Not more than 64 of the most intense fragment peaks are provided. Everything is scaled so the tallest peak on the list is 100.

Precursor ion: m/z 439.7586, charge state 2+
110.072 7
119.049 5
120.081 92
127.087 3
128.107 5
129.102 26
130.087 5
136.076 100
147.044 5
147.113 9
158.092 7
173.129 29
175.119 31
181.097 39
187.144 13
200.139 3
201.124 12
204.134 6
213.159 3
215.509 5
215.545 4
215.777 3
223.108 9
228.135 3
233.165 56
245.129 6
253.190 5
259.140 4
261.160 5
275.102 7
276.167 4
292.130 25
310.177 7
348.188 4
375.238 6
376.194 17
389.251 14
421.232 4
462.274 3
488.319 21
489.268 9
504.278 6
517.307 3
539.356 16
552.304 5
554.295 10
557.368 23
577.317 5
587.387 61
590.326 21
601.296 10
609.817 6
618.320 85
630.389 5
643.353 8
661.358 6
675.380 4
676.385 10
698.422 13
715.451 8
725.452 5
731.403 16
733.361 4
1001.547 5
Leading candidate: YQVLVTR
Probability correct: 0.99
Modifications: none; Calculated mass: 877.5022 Da; Intensity explained: 31%; Organism: Brachypodium distachyon
Ion assignments: 136.076 (Y immonium) | 158.092 (y1-NH3) | 175.119 (y1) | 259.140 (y2-NH3) | 275.102 (b2-NH3) | 276.167 (y2) | 292.130 (b2) | 375.238 (y3) | 488.319 (y4) | 504.278 (b4) | 587.387 (y5) | 698.422 (y6-NH3) | 715.451 (y6)

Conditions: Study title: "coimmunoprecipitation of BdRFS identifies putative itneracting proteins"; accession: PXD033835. In terms of species, the sample is from Brachypodium distachyon. Recorded for this sample: material: leaf; health: healthy; extract: co-immunoprecipitation eluate, in-gel trypsin digest. The proteins were cleaved with trypsin. Spectra from Q Exactive HF. Where isotope peaks gave a fragment's charge, it was converted to its singly charged m/z.